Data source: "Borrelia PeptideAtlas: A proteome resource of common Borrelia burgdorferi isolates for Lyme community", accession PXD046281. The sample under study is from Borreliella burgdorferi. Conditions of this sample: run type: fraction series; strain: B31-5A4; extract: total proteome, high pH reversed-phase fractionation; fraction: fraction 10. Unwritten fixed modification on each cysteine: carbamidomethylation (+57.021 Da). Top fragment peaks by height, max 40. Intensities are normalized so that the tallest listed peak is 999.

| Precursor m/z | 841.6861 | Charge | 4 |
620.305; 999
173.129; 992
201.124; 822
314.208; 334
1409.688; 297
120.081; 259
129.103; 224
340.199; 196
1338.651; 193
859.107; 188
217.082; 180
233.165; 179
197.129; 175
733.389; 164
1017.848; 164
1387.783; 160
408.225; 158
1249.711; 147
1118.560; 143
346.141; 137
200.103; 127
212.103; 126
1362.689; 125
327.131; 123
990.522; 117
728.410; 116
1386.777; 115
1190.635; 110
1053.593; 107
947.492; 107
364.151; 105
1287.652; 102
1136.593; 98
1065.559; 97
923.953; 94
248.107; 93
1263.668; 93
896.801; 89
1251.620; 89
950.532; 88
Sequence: no reliable match